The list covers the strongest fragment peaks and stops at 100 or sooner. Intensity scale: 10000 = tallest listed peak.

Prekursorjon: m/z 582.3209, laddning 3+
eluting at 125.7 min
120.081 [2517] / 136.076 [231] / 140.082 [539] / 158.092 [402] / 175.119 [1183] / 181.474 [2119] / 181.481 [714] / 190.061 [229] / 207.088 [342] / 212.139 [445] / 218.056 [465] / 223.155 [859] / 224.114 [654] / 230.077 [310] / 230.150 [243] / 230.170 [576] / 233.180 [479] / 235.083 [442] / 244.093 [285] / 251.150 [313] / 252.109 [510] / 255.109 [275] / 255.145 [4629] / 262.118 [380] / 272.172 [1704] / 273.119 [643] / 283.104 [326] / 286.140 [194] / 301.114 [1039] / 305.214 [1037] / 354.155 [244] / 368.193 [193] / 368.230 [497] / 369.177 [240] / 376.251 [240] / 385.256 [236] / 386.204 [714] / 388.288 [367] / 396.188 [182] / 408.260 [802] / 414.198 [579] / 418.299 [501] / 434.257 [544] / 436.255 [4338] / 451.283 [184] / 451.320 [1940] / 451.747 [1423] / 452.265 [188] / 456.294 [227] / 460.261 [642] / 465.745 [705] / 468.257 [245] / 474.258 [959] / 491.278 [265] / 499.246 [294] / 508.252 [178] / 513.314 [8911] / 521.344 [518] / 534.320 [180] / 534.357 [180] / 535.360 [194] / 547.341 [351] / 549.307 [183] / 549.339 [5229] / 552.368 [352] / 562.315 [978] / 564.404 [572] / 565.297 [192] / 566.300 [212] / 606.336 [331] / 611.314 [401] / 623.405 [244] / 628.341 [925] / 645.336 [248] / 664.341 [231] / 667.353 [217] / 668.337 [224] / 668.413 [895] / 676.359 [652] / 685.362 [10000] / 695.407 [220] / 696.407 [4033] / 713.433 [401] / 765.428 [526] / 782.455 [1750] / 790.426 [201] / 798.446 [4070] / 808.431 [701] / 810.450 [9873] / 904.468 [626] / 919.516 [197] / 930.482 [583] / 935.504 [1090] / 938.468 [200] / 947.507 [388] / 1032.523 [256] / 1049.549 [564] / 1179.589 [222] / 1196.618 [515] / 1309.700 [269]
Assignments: 175.119: y1 | 272.172: y2 | 385.256: y3 | 456.294: y4 | 513.314: y5 | 628.341: y6 | 685.362: y7 | 798.446: y8 | 935.504: y9 | 468.257: y9(2+) | 1049.549: y10 | 1196.618: y11 | 1309.700: y12 | 436.255: b1 | 549.339: b2 | 696.407: b3 | 810.450: b4 | 947.507: b5 | 474.258: b5(2+) | 645.336: b9(2+) | 158.092: y1-NH3 | 255.145: y2-NH3 | 368.230: y3-NH3 | 611.314: y6-NH3 | 667.353: y7-H2O | 668.337: y7-NH3 | 1032.523: y10-NH3 | 1179.589: y11-NH3 | 930.482: b5-NH3 | 465.745: b5-NH3(2+) | 408.260: a1 | 521.344: a2 | 668.413: a3 | 782.455: a4 | 919.516: a5 | 223.155: HI-CO internal | 224.114: NH-CO internal | 230.077: GDG internal | 244.093: DGA internal | 251.150: HI internal | 252.109: NH internal | 262.118: FN internal | 286.140: IGD internal | 301.114: GDGA internal | 120.081: imm(F) | 305.214: whole tag
Plausible peptides:
1) (tmtpro)-MLFNHIGDGALPR 99%
Theoretical neutral mass: 1743.9415 Da
Explained intensity: 75%
Measured neutral mass: 1743.941 Da

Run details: Species listed for the study: Homo sapiens and Mus musculus. Conditions of this sample: run type: fraction series; material: hippocampus; tmt channels: wild type and Crbn knockout mice (4 each); fraction: 4. The digestion used trypsin. Fragmentation by HCD; spectra measured on Orbitrap Eclipse.